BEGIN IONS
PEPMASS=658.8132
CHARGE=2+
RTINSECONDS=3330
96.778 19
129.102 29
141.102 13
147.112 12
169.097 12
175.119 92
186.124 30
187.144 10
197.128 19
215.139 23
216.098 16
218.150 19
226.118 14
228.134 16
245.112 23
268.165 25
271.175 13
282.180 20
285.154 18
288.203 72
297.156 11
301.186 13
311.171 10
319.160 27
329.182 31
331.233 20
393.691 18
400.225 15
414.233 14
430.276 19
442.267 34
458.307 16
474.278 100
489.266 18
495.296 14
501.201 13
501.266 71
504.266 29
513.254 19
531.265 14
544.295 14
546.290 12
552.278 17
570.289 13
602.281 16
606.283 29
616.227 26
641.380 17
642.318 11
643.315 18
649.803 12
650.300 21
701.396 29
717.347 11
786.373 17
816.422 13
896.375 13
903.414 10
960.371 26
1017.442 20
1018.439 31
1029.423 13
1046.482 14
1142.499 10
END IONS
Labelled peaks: y1 (175.119), y2 (288.203), y4 (458.307), y6 (701.396), y7 (816.422), y9 (1046.482), b4 (501.201), b5 (616.227), b9 (1029.423), b10 (1142.499), y2-NH3 (271.175), prec-H2O^2 (649.803), prec-NH3^2 (650.300)
ID: [Carbamidomethyl]-GRDDDNEAVIR
Assignment confidence: medium
Alternatives: none

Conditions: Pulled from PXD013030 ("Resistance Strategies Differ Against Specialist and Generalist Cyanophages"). Experimental condition: organism: Synechococcus; treatment: cyanophage infection. The digestion used trypsin. The peptide ions were fragmented by HCD; the mass spectrometer was Q Exactive.